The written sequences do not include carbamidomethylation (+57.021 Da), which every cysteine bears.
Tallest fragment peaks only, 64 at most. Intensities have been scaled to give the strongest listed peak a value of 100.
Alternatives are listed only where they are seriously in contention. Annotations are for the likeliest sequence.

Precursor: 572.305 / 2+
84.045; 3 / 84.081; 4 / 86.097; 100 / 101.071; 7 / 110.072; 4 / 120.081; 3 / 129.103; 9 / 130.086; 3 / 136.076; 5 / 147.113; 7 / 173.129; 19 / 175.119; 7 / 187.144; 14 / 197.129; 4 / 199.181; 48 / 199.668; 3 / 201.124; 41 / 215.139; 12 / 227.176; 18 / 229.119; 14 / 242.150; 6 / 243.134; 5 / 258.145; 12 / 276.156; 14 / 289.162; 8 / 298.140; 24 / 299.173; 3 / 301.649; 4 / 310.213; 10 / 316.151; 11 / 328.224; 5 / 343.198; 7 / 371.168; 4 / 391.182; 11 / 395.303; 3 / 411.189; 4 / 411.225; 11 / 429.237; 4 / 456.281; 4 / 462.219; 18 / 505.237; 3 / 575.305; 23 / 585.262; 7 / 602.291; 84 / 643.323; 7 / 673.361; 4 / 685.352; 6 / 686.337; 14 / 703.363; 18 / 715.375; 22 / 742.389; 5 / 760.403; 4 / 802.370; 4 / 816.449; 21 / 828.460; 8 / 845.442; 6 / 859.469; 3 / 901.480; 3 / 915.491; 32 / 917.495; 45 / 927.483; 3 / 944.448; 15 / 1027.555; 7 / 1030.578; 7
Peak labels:
175.119 → y(1)
289.162 → y(2)
505.237 → y(4)
602.291 → y(5)
301.649 → y(5)++
715.375 → y(6)
828.460 → y(7)
915.491 → y(8)
229.119 → b(2)
316.151 → b(3)
429.237 → b(4)
585.262 → y(5)-NH3
298.140 → b(3)-H2O
411.225 → b(4)-H2O
201.124 → a(2)
84.045 → E-H2O immonium
86.097 → L/I immonium
Best hit: DISLLPSENR [0.99]
Modifications: none | Elemental formula: C48H82N14O18 | Calculated monoisotopic mass: 1142.5932 Da | Intensity explained: 45% | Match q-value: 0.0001 | Protein match: Uncharacterized protein (FUT82_03980, A0A0B7GXF1) | Neutral mass: 1142.595 Da | Order taken from the database: D1-I2, S7-E8
Likely interfering peptide: LLTLQLADEK (2+, m/z 572.34): y(1) 147.113, b(2) 227.176, y(2) 276.156, b(3) 328.224, y(3) 391.182, y(4) 462.219, y(5) 575.305, y(6) 703.363, y(7) 816.449, y(8) 917.495, y(9) 1030.578

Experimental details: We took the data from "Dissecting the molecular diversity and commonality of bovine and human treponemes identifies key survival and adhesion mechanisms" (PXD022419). Sample details: organism: Treponema phagedenis; material: cell pellet. Enzymatic digestion was performed using trypsin. What were the spectra measured on? Q Exactive.